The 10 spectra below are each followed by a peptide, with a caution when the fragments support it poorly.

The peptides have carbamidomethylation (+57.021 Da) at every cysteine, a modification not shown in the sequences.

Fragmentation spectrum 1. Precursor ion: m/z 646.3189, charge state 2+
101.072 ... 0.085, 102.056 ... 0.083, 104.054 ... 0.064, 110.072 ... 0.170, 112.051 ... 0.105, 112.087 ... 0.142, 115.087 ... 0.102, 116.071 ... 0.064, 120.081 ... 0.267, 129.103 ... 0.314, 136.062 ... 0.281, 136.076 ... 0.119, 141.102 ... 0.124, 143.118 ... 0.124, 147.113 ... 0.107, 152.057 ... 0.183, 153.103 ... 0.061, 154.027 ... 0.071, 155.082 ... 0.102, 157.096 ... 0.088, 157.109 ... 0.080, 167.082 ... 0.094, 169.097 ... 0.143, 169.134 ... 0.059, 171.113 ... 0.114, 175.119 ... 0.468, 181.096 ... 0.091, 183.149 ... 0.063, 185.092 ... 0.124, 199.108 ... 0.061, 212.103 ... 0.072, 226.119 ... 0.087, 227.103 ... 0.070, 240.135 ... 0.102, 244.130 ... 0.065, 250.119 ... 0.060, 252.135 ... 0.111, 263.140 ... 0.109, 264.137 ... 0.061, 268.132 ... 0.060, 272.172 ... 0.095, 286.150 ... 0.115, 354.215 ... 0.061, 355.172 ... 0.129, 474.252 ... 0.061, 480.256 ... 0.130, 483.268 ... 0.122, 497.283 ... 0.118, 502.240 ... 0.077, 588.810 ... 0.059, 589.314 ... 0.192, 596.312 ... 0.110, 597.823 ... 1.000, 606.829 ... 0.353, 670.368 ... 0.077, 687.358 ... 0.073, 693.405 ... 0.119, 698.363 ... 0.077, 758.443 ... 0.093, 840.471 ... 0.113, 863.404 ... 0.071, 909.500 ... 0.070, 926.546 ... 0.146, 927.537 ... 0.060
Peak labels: y1 = 175.119, y9 = 926.546, Imm-R-NH3 = 112.087, b2 = 185.092, b2-H2O = 167.082, y7 = 758.443, a2 = 157.096, Imm-Q = 101.072, y1-H2O = 157.109, y9-NH3 = 909.500, b3-H3PO4 = 268.132
Proposed sequence: SPT(ph)PATLAQGLR [60%]; alternatively S(ph)PTPATLAQGLR [30%]
The peaks do not settle the modification site.

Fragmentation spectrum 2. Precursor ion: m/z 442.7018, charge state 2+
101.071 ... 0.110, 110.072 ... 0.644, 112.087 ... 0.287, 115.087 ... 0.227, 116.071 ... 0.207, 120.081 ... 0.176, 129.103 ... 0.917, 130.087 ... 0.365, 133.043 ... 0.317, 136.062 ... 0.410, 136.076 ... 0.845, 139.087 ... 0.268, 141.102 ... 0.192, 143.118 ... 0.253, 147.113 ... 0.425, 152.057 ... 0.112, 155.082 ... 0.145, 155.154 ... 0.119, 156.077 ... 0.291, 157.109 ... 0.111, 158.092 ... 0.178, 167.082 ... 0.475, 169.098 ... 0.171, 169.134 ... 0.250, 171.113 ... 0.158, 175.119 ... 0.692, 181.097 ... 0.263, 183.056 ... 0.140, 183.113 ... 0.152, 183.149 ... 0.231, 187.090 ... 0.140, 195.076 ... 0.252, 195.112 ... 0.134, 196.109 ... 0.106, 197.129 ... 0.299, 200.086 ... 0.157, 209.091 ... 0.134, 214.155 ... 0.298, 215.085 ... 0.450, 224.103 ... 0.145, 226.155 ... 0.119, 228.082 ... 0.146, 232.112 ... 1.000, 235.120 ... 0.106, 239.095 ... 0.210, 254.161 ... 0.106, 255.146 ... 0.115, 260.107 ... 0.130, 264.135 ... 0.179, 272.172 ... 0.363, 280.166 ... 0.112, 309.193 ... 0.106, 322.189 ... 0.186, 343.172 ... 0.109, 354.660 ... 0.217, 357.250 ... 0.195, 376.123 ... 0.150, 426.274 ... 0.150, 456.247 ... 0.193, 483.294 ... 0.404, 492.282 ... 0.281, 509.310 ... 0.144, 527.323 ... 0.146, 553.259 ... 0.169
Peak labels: a2 = 232.112, y1-H2O = 129.103, y1 = 147.113, y1-NH3 = 130.087, a1 = 133.043, y3 = 357.250, y4-H3PO4 = 426.274, y5-H3PO4 = 527.323, b2 = 260.107
Proposed sequence: CVTS(ph)PIK [95%]
PTMs: phosphorylation on S4
Chemical formula: C34H62N9O14PS
Calculated mass: 883.3875 Da
Bond coverage: 3 of 6

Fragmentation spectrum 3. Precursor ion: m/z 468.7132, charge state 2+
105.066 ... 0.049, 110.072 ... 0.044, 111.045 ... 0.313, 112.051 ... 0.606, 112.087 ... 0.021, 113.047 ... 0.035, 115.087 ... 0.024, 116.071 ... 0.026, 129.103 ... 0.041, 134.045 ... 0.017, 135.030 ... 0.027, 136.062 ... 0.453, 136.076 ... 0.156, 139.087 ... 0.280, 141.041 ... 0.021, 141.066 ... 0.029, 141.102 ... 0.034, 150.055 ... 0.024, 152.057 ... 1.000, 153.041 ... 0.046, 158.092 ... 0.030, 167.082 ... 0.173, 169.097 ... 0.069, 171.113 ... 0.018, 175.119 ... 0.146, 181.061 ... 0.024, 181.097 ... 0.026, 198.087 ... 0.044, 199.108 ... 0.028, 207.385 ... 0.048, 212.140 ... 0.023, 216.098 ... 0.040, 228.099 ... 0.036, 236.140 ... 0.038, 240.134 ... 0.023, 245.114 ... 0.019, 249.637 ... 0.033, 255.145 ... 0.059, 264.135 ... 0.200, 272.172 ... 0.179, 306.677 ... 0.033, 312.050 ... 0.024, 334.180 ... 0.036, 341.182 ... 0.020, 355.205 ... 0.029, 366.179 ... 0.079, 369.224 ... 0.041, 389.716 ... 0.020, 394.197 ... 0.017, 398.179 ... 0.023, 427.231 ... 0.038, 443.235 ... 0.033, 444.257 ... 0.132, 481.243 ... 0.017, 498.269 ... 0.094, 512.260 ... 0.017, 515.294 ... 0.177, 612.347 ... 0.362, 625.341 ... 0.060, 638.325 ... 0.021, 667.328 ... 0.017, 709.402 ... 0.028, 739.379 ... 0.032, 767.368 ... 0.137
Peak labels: y2 = 272.172, y1 = 175.119, y4 = 498.269, b2-H3PO4 = 169.097, y2-NH3 = 255.145, y4^2 = 249.637, y7-H3PO4 = 739.379, y1-NH3 = 158.092, b3-H3PO4 = 240.134, Imm-R-NH3 = 112.087, b4-H3PO4 = 341.182, y4-NH3 = 481.243
Proposed sequence: VS(ph)ATPEPR [80%]; alternatively VSAT(ph)PEPR [10%]
The peaks do not settle the modification site.

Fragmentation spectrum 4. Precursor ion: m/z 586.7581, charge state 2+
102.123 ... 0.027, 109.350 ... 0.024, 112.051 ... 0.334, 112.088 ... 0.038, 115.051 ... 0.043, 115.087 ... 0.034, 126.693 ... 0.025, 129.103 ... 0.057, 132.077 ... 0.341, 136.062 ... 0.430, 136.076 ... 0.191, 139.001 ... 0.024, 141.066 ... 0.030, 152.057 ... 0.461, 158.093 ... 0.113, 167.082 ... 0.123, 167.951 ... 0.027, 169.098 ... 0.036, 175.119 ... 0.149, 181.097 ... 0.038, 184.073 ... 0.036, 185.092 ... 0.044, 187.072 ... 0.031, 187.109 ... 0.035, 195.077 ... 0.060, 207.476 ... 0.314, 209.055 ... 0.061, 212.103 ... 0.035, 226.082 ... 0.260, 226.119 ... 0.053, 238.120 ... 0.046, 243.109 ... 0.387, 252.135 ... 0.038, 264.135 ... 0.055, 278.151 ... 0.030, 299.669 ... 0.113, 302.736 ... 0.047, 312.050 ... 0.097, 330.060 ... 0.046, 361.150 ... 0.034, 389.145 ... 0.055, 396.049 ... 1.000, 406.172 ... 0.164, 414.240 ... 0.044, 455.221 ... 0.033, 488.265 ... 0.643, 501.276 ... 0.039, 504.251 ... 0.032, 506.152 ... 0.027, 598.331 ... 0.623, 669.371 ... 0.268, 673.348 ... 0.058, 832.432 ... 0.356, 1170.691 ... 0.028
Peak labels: y6-H3PO4 = 598.331, b2 = 243.109, y8-H3PO4 = 832.432, y7-H3PO4 = 669.371, b2-NH3 = 226.082, Imm-Y = 136.076, b3 = 406.172, y1 = 175.119, y1-NH3 = 158.093, y6-H3PO4^2 = 299.669, b3-NH3 = 389.145, y4-H3PO4 = 414.240, y5-H3PO4 = 501.276, Imm-R-NH3 = 112.088
Proposed sequence: NQYAPSAVS(ph)R [75%]; alternatively NQYAPS(ph)AVSR [20%]
The peaks do not settle the modification site.

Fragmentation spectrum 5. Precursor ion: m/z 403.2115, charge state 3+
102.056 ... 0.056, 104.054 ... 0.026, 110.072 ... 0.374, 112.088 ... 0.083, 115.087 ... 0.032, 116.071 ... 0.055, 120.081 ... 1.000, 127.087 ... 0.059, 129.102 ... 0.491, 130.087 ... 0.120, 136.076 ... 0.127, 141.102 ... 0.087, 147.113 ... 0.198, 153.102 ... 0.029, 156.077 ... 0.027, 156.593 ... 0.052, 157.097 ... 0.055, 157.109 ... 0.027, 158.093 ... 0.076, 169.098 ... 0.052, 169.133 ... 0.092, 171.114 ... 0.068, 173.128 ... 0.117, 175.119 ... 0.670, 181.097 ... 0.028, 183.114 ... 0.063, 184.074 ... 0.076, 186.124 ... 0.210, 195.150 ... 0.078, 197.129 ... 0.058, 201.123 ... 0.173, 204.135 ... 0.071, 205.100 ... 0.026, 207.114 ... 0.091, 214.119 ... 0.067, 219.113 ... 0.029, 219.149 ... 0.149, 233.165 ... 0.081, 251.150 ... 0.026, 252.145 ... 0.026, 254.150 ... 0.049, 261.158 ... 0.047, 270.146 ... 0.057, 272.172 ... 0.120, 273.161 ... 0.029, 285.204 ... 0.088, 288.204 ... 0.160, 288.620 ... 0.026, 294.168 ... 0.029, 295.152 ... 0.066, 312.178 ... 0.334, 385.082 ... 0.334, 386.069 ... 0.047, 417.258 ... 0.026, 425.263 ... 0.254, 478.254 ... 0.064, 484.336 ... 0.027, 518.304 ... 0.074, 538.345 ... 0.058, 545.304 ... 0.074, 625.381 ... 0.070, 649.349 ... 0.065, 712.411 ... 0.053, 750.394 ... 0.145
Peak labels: y1 = 175.119, Imm-H = 110.072, y2 = 312.178, y3 = 425.263, Imm-R-NH3 = 112.088, y1-NH3 = 158.093, y5 = 625.381, y2-NH3 = 295.152, y4 = 538.345, y6 = 712.411, y2^2 = 156.593, y2-H2O = 294.168, y1-H2O = 157.109
Proposed sequence: KS(ph)SLSSLIHR [70%]; alternatively KSS(ph)LSSLIHR [25%]
The peaks do not settle the modification site.

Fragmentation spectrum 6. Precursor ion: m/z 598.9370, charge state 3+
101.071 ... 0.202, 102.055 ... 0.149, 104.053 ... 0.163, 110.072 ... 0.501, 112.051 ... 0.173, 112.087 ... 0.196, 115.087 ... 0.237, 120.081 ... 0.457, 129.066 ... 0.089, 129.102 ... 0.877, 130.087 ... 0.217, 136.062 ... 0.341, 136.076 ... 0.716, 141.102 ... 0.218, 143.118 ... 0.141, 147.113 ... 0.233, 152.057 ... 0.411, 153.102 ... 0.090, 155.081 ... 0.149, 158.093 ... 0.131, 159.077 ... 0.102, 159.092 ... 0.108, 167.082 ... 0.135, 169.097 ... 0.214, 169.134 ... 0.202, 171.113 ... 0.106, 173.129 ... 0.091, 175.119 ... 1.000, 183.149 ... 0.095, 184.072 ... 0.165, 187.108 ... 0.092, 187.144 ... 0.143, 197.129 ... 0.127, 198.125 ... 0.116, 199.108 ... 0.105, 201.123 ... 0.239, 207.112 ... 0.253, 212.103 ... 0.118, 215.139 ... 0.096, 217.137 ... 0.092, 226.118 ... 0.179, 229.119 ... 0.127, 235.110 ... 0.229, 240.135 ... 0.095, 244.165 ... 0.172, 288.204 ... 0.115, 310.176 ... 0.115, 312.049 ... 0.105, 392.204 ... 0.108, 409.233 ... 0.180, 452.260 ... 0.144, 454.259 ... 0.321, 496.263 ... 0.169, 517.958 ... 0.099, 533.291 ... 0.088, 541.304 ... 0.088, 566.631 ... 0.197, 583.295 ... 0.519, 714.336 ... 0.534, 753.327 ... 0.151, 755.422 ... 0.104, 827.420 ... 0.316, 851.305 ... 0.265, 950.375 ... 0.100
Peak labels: y1 = 175.119, y6 = 714.336, y5 = 583.295, Imm-H = 110.072, y7 = 827.420, b8-H2O = 851.305, Imm-R-NH3 = 112.087, y3 = 409.233, y4 = 496.263, Imm-M = 104.053, y1-NH3 = 158.093, y3-NH3 = 392.204, b9-H2O = 950.375
Proposed sequence: NRSAS(ph)DGTVLMSSPHR [60%]; alternatively NRS(ph)ASDGTVLMSSPHR [25%]
The peaks do not settle the modification site.

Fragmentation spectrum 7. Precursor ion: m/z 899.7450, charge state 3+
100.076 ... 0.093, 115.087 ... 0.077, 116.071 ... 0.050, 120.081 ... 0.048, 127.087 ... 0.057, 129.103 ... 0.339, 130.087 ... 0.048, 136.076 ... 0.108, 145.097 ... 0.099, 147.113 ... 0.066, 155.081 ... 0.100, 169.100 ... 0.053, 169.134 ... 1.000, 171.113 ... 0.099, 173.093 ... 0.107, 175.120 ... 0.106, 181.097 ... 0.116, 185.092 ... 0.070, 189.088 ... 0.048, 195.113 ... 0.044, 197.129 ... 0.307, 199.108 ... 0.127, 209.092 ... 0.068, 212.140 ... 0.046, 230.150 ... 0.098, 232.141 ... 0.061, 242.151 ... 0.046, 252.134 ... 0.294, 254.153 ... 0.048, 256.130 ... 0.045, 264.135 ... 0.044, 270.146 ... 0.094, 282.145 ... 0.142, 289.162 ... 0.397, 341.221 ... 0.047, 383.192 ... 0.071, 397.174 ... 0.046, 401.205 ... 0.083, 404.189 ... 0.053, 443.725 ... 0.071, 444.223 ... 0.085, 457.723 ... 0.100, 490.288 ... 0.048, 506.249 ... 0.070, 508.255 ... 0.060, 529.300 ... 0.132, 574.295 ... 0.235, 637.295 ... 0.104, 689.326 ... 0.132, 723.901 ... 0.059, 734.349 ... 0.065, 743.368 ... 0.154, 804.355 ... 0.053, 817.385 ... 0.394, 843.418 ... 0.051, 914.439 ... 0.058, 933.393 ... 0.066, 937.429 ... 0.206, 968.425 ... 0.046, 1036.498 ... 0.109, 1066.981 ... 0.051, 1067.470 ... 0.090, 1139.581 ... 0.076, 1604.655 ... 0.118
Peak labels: b7-H3PO4 = 817.385, y1-H2O = 129.103, y8 = 937.429, internal PPS = 282.145, y9 = 1036.498, Imm-Y = 136.076, b5 = 637.295, b8-H3PO4^2 = 457.723, b9-H3PO4^2 = 506.249, y1 = 147.113, b6 = 734.349, b4 = 508.255, b8-H3PO4 = 914.439, y4 = 490.288, b2 = 189.088, y1-NH3 = 130.087, internal PPSD = 397.174, internal PPS-H2O = 264.135
Proposed sequence: STYREPT(ph)PPPSDGPVVGTCETLEK [90%]
PTMs: phosphorylation on T7
Chemical formula: C112H178N29O44PS
Calculated mass: 2696.2041 Da
Bond coverage: 8 of 23

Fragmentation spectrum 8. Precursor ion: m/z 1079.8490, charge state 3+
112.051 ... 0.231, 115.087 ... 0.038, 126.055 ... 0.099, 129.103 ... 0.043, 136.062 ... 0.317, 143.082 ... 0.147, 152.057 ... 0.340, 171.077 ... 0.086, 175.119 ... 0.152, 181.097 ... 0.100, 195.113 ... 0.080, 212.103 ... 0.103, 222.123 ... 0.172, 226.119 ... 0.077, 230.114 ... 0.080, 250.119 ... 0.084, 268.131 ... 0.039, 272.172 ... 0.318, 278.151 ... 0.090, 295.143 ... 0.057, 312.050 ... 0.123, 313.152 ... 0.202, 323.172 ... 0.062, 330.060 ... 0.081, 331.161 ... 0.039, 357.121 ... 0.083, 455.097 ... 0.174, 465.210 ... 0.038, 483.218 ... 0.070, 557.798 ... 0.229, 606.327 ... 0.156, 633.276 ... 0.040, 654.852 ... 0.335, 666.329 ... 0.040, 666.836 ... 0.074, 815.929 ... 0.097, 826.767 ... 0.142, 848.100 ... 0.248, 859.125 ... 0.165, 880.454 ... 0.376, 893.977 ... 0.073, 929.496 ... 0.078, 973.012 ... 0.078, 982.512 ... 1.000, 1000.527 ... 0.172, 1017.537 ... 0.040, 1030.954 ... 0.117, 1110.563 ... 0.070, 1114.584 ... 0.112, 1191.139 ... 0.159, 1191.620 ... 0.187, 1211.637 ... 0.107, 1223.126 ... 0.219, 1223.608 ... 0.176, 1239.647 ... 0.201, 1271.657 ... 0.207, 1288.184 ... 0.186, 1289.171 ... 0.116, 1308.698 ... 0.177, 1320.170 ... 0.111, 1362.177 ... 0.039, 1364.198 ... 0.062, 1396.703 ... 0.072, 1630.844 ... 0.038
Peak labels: y13^2 = 654.852, y11^2 = 557.798, y23^2 = 1223.126, y24^2 = 1271.657, b4-H2O = 313.152, y24-CH4SO^2 = 1239.647, y13 = 1308.698, y4-H2O^2 = 222.123, y12^2 = 606.327, y1 = 175.119, b2 = 143.082, y11 = 1114.584, y25^2 = 1320.170, y12 = 1211.637, b3-H2O = 212.103, y16^2 = 815.929, b3 = 230.114, y19^2 = 973.012, y18^2 = 929.496, y17^2 = 893.977, y21^2 = 1110.563, internal PPQ = 323.172, y10 = 1017.537, b4 = 331.161, a2 = 115.087, y16 = 1630.844
Proposed sequence: AASTST(ph)PPPQQM(ox)SARPPQPPPPTTAVSASQR [80%]; alternatively AASTS(ph)TPPPQQM(ox)SARPPQPPPPTTAVSASQR [15%]
The peaks do not settle the modification site.

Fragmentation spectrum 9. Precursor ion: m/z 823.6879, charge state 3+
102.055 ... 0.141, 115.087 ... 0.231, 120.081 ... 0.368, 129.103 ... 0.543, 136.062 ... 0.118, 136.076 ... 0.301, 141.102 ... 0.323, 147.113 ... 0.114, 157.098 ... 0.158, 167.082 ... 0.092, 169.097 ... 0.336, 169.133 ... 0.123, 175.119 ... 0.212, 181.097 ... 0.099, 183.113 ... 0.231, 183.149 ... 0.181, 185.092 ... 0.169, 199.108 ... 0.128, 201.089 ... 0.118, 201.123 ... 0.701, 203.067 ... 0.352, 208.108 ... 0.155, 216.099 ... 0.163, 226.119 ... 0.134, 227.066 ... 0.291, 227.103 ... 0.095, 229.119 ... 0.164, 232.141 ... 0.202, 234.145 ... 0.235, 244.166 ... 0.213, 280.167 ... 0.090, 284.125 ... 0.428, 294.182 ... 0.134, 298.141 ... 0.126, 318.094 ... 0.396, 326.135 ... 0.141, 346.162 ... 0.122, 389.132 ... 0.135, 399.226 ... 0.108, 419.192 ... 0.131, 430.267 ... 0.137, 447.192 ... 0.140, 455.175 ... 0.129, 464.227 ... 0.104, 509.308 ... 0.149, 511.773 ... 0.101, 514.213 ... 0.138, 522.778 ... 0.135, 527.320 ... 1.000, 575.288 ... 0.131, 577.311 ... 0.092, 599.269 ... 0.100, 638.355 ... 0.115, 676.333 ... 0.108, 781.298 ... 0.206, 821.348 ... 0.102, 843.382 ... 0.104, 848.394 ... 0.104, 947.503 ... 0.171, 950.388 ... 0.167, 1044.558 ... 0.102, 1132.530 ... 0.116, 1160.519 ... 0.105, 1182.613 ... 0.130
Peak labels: y1 = 175.119, y2 = 232.141, y9 = 947.503, b2 = 185.092, a2 = 157.098, Imm-E = 102.055, y10^2 = 522.778, b12-H3PO4 = 1160.519, b9-H3PO4 = 848.394, y4 = 464.227, y10 = 1044.558, b2-H2O = 167.082, y5 = 577.311, b3-H2O = 280.167
Proposed sequence: SPLGSGHET(ph)PQSS(ph)PPSSVIMTGR [40%]; alternatively S(ph)PLGSGHETPQSS(ph)PPSSVIMTGR [20%]; alternatively SPLGSGHET(ph)PQS(ph)SPPSSVIMTGR [5%]; alternatively SPLGS(ph)GHETPQSS(ph)PPSSVIMTGR [5%]
The peaks do not settle the modification site.

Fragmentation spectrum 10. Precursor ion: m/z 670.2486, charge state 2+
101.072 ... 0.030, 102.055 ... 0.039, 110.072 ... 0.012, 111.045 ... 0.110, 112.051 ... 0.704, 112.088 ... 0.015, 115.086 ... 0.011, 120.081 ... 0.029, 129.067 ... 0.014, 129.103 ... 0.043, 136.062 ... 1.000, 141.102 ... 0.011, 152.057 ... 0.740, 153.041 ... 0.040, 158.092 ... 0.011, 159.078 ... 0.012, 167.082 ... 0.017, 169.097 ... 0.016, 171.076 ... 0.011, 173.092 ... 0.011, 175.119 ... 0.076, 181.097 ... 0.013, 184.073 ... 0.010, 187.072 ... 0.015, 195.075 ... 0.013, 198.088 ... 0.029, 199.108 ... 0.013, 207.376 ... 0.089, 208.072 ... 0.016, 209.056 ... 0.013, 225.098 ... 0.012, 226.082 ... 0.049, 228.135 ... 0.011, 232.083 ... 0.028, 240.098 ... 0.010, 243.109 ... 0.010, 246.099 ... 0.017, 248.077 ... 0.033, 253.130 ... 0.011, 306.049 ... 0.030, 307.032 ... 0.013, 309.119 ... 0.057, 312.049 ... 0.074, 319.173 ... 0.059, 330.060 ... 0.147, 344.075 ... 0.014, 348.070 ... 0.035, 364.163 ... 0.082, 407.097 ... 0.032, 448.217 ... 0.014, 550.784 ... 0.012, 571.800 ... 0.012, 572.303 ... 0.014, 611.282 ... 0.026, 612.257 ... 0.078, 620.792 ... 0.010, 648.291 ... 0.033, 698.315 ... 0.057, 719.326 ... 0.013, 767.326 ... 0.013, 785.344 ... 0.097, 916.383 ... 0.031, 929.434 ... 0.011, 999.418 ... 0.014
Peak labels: y7 = 785.344, y1 = 175.119, y3 = 319.173, y6 = 698.315, b2-NH3 = 226.082, Imm-E = 102.055, b3-NH3 = 407.097, y8 = 916.383, a1 = 101.072, y5 = 611.282, Imm-R-NH3 = 112.088, y4 = 448.217, y9-H3PO4 = 999.418, y7-H2O = 767.326, b2-H2O = 225.098, y1-NH3 = 158.092, b2 = 243.109
Proposed sequence: QNT(ph)MSSYEGSR [90%]
PTMs: phosphorylation on T3
Chemical formula: C49H79N16O24PS
Calculated mass: 1338.4911 Da
Bond coverage: 8 of 10

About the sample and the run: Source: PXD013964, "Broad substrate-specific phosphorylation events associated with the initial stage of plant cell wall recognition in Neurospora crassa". Species sampled: Neurospora crassa. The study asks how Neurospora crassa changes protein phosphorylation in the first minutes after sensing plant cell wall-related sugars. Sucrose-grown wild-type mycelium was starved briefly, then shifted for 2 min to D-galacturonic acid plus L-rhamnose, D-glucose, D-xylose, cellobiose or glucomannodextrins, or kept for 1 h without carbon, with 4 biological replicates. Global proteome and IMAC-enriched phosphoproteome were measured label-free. Enzymatic digestion was performed using trypsin. Source instrument: Q Exactive.